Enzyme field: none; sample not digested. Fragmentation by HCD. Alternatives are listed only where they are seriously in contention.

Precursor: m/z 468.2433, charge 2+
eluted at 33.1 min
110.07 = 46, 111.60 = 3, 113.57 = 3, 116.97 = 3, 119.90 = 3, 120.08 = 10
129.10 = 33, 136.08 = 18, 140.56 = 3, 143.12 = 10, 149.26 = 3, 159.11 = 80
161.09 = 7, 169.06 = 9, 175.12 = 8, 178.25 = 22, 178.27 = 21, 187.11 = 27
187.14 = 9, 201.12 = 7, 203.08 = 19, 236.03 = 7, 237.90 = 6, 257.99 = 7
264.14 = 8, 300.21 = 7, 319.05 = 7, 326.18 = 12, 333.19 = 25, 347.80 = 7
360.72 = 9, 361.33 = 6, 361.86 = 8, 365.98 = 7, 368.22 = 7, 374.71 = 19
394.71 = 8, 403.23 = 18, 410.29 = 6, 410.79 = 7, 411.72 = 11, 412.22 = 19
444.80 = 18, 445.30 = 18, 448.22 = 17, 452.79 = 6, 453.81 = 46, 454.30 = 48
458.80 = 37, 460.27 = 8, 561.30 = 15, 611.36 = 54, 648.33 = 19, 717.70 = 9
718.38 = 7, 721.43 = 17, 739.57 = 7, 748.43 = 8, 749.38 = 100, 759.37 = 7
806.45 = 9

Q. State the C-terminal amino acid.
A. R (arginine).

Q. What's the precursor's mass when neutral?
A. The calculation (m/z − 1.00728) × 2 returns 934.472 Da.

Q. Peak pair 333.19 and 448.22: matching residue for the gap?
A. With a residue mass of 115.03, aspartate (D) matches the gap of 115.03.

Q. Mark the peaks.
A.
175.12 → y1+
333.19 → y3+
448.22 → y4+
561.30 → y5+
648.33 → y6+
749.38 → y7+
187.11 → b2+
159.11 → a2+

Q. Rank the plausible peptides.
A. SVTSLDGTR [0.99]

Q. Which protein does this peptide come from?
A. Protein NDRG1 (NDRG1, Q92597), residues 333 to 341.

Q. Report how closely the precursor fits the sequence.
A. The calculated m/z is 468.2433, so the error is +0.1 ppm.

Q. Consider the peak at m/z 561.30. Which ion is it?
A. m/z 561.30 is identified as y5+, representing the last 5 residues (LDGTR), charge 1+.